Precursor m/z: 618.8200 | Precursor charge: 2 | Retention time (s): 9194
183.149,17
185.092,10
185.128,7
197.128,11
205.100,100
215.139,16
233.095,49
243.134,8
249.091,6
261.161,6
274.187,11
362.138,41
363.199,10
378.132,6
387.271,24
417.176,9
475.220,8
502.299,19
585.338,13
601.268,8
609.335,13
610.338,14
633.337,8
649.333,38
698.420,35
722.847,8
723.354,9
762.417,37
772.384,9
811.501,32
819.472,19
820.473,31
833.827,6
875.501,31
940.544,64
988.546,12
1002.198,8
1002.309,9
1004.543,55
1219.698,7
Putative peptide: TMELLM[Oxidation]DLVR
Confidence: 99%
Mods: oxidation on M6 | Formula: C52H93N13O17S2 | Error: +0.1 ppm | Intensity explained: 71% | Source protein: Glucose-6-phosphate isomerase (pgi, Q8KDQ7) | Protein positions: 58-67 | Species: Chlorobaculum tepidum | Neutral mass: 1235.625 Da
Peak annotations: a2 205.100, internal-EL-CO 215.139, b2 233.095, internal-EL 243.134, y2 274.187, b3 362.138, y3 387.271, b4 475.220, y4 502.299, y5-CH4SO 585.338, y5 649.333, y6-CH4SO 698.420, y6 762.417, y7-CH4SO 811.501, y7 875.501, y8-CH4SO 940.544, y8 1004.543

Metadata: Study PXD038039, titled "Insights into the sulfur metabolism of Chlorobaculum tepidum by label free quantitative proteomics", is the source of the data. The origin of the sample is Chlorobaculum tepidum TLS. Peptides were produced with trypsin as the protease. Fragmented by HCD.